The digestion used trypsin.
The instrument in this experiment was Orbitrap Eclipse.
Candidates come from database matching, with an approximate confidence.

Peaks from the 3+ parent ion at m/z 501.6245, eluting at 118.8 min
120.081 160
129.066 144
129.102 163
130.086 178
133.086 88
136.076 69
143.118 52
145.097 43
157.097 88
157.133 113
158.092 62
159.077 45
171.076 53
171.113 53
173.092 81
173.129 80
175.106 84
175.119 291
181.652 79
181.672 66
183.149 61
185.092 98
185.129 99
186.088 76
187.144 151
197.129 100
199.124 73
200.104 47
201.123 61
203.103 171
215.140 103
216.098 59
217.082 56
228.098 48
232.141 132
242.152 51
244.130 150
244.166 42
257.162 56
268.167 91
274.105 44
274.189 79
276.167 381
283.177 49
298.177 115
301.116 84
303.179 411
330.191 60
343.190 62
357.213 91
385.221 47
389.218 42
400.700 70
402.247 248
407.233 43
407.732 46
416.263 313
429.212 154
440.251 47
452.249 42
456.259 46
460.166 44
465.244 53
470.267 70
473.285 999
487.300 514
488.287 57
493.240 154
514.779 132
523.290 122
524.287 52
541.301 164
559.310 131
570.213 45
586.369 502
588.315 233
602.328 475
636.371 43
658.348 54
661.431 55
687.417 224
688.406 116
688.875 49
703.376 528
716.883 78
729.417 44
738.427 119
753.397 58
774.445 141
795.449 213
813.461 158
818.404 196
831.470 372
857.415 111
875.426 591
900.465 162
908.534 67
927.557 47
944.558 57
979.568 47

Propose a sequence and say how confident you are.
TTLTAALGSTLAQVR - near certain

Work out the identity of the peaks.
mz,ion
158.09,y1-NH3+
175.11,a2+
175.12,y1+
185.09,b2-H2O+
203.10,b2+
242.15,int(ALG)
244.13,int(TAA)
257.16,y2-NH3+
274.19,y2+
298.18,b3-H2O+
357.21,int(LTAA)
385.22,y3-NH3+
402.25,y3+
407.23,y8-H2O++
456.26,y4-NH3+
470.27,b5-H2O+
473.29,y4+
541.30,b6-H2O+
559.31,b6+
586.37,y5+
687.42,y6+
729.42,b8+
774.45,y7+
813.46,y8-H2O+
831.47,y8+
944.56,y9+

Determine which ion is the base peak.
The ion y4+ accounts for m/z 473.285: the last 4 residues (AQVR), charge 1+.